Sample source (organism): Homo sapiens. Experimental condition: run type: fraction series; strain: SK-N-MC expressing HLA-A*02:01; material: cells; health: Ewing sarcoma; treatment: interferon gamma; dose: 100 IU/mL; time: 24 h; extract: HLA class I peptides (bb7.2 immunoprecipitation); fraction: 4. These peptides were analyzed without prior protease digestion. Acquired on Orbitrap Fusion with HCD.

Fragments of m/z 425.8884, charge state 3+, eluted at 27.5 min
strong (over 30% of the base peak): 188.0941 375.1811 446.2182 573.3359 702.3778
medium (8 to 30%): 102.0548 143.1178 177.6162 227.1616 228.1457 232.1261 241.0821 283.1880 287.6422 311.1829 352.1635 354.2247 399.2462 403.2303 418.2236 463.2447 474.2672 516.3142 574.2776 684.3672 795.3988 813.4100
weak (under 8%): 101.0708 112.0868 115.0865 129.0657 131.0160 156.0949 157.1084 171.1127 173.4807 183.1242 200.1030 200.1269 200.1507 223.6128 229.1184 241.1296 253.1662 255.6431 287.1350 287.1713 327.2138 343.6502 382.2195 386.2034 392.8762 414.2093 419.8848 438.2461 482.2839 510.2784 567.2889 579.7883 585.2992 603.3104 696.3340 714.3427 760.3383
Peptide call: RAM[+15.9949]AQEGLREV (confident)
Modifications: oxidation on M3
Formula: C51H90N18O18S
Calculated mass: 1274.6401 Da
Precursor error: +2.5 ppm
Share of listed intensity explained: 71%
Cleavages seen: 8 of 10
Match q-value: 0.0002
Species: Homo sapiens
Observed mass: 1274.643 Da
Order not shown by the fragments: R1-A2, R9-E10
Ion assignments: 573.3359 [y5], 702.3778 [y6], 375.1811 [b3], 446.2182 [b4], 188.0941 [b3^2+], 228.1457 [b2], 418.2236 [a4], 574.2776 [b5], 287.6422 [b5^2+], 403.2303 [y3], 684.3672 [y6-H2O], 516.3142 [y4], 813.4100 [y7-NH3], 102.0548 [imm(E)], 352.1635 [b6^2+], 311.1829 [b3-CH4SO], 143.1178 [internal GL-CO], 112.0868 [imm(R-NH3)], 382.2195 [b4-CH4SO], 101.0708 [imm(Q)], 200.1507 [a2], 419.8848 [parent-H2O^3+], 386.2034 [y3-NH3], 200.1030 [internal AQ], 579.7883 [b10^2+], 171.1127 [internal GL], 343.6502 [b6-NH3^2+], 510.2784 [b5-CH4SO], 223.6128 [b4^2+], 229.1184 [y2-H2O], 760.3383 [b7], 287.1713 [y5^2+], 327.2138 [internal GLR]